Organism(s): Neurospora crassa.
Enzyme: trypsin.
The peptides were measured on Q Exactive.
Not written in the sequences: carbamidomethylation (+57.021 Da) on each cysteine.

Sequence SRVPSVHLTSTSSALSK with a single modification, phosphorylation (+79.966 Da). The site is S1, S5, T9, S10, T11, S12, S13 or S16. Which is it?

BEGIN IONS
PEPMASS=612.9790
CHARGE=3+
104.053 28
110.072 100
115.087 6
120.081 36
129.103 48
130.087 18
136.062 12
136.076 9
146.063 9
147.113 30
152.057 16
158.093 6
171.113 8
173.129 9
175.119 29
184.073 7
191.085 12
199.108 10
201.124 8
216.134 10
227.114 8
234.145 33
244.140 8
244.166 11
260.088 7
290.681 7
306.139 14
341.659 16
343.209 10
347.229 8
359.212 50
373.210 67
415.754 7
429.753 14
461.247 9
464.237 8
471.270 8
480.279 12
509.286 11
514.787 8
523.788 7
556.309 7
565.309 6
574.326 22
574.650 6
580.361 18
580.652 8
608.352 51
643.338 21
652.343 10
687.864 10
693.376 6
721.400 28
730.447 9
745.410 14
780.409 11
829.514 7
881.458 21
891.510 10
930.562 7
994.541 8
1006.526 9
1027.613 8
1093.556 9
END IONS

S5 is the modified position, so the peptide reads SRVPS[+79.9663]VHLTSTSSALSK. Placement on S5 fits b2 at 244.140 and b3 at 343.209; placement on S1 does not. S5 fits y9 at 881.458 and y10 at 994.541; the alternative, T9, fails to. Checked against y8 at 780.409, y9 at 881.458 and y10 at 994.541: S5 fits, no fit for S10.

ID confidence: confident
Fragment annotation: 110.072 (immonium H) | 129.103 (y1-H2O) | 130.087 (y1-NH3) | 147.113 (y1) | 201.124 (y4-NH3++) | 216.134 (y2-H2O) | 227.114 (b2-NH3) | 234.145 (y2) | 244.140 (b2) | 343.209 (b3) | 347.229 (y3) | 373.210 (b7-H3PO4++) | 429.753 (b8-H3PO4++) | 480.279 (b9-H3PO4++) | 509.286 (b5-H3PO4) | 523.788 (b10-H3PO4++) | 608.352 (b6-H3PO4) | 693.376 (y7) | 745.410 (b7-H3PO4) | 780.409 (y8) | 881.458 (y9) | 994.541 (y10)